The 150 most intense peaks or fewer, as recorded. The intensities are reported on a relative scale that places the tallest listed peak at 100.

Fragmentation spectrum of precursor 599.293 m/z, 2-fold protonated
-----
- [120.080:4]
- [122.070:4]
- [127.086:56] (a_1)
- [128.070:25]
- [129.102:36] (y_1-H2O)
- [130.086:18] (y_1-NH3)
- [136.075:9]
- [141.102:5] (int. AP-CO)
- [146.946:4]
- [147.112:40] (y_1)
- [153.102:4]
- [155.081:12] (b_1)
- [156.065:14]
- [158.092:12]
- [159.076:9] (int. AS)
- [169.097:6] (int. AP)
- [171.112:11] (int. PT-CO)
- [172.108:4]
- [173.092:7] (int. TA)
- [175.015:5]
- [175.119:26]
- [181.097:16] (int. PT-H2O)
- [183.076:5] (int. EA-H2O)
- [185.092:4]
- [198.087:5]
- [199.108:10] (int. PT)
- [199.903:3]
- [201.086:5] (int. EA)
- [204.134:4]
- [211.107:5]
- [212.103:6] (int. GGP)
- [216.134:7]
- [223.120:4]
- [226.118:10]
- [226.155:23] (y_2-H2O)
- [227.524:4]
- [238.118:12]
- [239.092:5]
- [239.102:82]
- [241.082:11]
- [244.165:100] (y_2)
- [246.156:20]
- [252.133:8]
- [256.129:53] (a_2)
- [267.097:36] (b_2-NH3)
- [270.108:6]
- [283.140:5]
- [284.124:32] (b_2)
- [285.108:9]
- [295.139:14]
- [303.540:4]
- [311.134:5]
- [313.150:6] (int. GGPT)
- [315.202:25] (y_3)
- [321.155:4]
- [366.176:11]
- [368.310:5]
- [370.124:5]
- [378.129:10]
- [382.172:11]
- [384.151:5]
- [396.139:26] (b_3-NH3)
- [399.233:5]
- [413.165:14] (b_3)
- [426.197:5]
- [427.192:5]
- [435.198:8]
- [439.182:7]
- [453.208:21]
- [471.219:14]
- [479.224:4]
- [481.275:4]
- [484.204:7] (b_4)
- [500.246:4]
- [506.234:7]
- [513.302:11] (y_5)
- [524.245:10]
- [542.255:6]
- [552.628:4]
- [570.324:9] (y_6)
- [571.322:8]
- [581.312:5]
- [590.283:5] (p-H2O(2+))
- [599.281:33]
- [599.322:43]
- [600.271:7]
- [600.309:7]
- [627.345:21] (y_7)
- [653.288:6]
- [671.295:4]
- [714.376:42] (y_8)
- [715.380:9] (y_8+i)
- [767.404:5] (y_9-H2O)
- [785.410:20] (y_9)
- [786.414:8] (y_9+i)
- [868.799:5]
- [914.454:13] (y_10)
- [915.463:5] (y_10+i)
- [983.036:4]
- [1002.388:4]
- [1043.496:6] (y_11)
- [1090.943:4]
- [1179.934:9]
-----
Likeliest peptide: (+26)-QEEASGGPTAPK (fairly high, 90%)
Bonds covered: 10 of 11; Protein: Vasodilator-stimulated phosphoprotein (VASP, P50552); Protein positions: 241-252; Organism: Homo sapiens; Observed mass: 1196.571 Da

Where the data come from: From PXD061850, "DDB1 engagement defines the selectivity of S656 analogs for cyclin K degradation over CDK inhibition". The sample comes from Homo sapiens. Experimental condition: strain: OCI-AML5; material: cells. Enzymatic digestion was performed using trypsin. Recorded with HCD fragmentation (instrument: Q Exactive HF).